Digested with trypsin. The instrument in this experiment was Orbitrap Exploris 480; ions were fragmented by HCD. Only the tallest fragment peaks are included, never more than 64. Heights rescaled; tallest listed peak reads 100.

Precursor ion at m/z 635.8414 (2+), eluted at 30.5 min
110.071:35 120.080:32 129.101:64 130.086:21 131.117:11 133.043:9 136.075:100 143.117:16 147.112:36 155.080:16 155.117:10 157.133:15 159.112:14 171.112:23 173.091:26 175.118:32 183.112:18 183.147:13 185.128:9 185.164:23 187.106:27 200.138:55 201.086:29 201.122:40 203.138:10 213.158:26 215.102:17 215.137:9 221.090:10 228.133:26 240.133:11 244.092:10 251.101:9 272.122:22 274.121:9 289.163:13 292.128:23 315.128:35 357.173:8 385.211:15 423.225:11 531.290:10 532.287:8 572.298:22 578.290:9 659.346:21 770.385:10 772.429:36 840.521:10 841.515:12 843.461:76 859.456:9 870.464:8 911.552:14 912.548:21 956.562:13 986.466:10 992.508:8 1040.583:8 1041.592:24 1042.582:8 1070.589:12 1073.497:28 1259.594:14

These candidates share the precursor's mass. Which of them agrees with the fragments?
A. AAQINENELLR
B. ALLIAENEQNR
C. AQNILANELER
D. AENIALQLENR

D
In terms of matched b and y ions, the counts are 1 for A, 3 for B, 1 for C and 10 for D.

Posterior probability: 0.99
Annotation: 173.091 a_2 | 175.118 y_1 | 201.086 b_2 | 289.163 y_2 | 315.128 b_3 | 357.173 internal-ENI | 531.290 y_4 | 659.346 y_5 | 772.429 y_6 | 843.461 y_7 | 956.562 y_8 | 1070.589 y_9